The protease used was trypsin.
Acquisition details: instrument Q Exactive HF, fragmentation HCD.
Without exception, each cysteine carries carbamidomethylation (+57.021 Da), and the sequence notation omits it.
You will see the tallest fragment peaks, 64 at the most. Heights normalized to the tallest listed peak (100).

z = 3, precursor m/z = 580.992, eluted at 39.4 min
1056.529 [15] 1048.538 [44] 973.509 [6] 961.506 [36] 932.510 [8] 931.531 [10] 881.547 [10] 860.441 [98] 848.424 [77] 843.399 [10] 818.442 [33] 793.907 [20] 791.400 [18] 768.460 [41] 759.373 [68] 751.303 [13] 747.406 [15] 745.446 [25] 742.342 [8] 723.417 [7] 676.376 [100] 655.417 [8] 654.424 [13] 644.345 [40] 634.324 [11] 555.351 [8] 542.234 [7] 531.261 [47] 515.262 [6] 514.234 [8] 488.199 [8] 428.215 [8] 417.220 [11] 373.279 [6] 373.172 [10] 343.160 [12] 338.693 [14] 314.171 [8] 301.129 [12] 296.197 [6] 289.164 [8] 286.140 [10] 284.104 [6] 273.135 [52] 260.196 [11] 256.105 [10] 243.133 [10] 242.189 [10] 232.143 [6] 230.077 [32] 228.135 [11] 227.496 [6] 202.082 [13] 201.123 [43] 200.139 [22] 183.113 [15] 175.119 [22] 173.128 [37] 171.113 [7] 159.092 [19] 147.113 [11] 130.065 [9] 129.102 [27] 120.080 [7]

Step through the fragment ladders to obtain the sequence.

Since the precursor at m/z 580.992 has charge 3+, its neutral mass is 1739.954 Da.

y-ion ladder, read starting at the C-terminus, from H2O plus a proton (19.018):
y1 175.119: +156.101 = R
y2 289.164: +114.045 = N
y3 417.220: +128.056 = Q
y4 531.261: +114.041 = N
y5 644.345: +113.084 = L/I
y6 759.373: +115.028 = D
y8 973.509: +214.136 = tentatively L/I + T, order unknown
End of the y ladder to MH+: 767.45 = unidentified residues

For the b series, read from the N-terminus and start from a proton (1.007):
b2 242.189: +241.182 = tentatively K + L/I, order unknown
b 555.351: +313.162 = unidentified residues
b 654.424: +99.073 = V
b 768.460: +114.036 = N
b 881.547: +113.087 = L/I

From b 881.547, y 759.373 and the neutral mass: 101.05 = T

From these steps alone: <gap 241.182><gap 313.162>VNLTDLNQNR. Read L as L or I.

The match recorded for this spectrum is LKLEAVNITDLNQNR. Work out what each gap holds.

- LK: calculated 241.179, observed 241.182
- LEA: calculated 313.164, observed 313.162
Calculated mass 1739.953 Da; observed 1739.954 Da.

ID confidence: very strong, 99%
Peak identities: y1 +R (175.119) | y2 +N (289.164) | y3 +Q (417.220) | y4 +N (531.261) | y5 +L (644.345) | y6 +D (759.373) | y8 +IT (973.509) | b2 +LK (242.189) | b5 +LEA (555.351) | b6 +V (654.424) | b7 +N (768.460) | b8 +I (881.547) | y4-NH3 (514.234) | y6-NH3 (742.342) | y7-NH3 (843.399) | internal LEA (314.171)
Probable co-eluting peptide: NDIAINELMK, charge 2, m/z 580.80; its peaks: y1 (147.113) | b2 (230.077) | b3 (343.160) | y5 (634.324) | y6 (747.406) | y7 (818.442) | y8 (931.531)